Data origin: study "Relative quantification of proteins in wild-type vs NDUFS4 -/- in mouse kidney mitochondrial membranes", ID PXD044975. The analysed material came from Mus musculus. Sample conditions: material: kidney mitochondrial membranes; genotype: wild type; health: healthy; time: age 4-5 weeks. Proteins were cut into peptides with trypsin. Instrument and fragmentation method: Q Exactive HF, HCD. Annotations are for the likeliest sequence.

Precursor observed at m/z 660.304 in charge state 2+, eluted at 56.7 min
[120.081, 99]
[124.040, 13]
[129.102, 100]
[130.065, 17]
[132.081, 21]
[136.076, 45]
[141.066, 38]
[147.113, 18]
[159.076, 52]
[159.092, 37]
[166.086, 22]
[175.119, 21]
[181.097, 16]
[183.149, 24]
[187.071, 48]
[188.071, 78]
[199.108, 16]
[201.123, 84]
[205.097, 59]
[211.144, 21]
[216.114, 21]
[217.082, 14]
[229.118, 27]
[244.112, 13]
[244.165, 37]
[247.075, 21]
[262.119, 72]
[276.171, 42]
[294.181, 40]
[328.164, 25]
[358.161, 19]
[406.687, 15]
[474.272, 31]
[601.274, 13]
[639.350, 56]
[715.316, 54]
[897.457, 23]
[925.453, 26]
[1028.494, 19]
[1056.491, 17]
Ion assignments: imm F = 120.081 | y5 = 639.350 | a2 = 159.076 | b2 = 187.071 | y2-H2O = 276.171 | y2 = 294.181 | PTFK internal = 474.272 | y1 = 166.086
Proposed sequence: GEMDTFPTFKF
Estimated probability: 0.75
Neutral mass: 1318.593 Da